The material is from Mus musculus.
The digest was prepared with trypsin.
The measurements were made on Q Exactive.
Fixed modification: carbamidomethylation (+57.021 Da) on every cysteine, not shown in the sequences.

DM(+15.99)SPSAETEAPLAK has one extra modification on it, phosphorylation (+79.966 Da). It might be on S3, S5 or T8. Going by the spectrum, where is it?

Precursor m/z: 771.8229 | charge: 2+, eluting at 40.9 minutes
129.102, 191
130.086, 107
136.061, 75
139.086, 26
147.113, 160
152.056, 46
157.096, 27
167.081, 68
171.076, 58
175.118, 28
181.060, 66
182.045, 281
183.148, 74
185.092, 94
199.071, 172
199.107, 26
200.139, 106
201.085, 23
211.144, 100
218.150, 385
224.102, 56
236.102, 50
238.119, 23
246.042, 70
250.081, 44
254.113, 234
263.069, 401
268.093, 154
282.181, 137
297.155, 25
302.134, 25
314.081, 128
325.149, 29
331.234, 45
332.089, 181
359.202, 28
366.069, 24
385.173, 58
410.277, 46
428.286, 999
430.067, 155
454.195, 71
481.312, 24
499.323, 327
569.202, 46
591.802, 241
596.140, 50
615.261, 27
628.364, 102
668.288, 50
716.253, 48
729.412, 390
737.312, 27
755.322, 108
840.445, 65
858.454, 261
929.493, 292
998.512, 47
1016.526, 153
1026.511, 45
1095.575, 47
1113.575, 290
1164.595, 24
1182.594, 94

The location is S3: DM(+15.99)S(+79.97)PSAETEAPLAK. b3 at 430.067, y10 at 1016.526 and y11 at 1113.575: consistent with S3, not with S5. y7 at 729.412, y9 at 929.493 and y11 at 1113.575 can be explained by S3 but not by T8.

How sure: 0.99
Explained peaks:
| m/z | ion |
|---|---|
| 147.113 | y1 |
| 218.150 | y2 |
| 331.234 | y3 |
| 428.286 | y4 |
| 499.323 | y5 |
| 628.364 | y6 |
| 729.412 | y7 |
| 858.454 | y8 |
| 929.493 | y9 |
| 1016.526 | y10 |
| 1113.575 | y11 |
| 263.069 | b2 |
| 430.067 | b3 |
| 129.102 | y1-H2O |
| 130.086 | y1-NH3 |
| 200.139 | y2-H2O |
| 410.277 | y4-H2O |
| 840.445 | y8-H2O |
| 998.512 | y10-H2O |
| 1095.575 | y11-H2O |
| 1182.594 | y12-H3PO4 |
| 591.802 | y12-H3PO4²⁺ |
| 199.071 | b2-CH4SO |
| 332.089 | b3-H3PO4 |
| 366.069 | b3-CH4SO |
| 596.140 | b5-H2O |
| 716.253 | b7-H3PO4 |
| 157.096 | int. PS-CO |
| 167.081 | int. PS-H2O |
| 183.148 | int. PL-CO |
| 185.092 | int. PS |
| 201.085 | int. AE |
| 211.144 | int. PL |
| 282.181 | int. APL |
| 302.134 | int. AET |
| 385.173 | int. PSAE |
| 615.261 | int. PSAETE |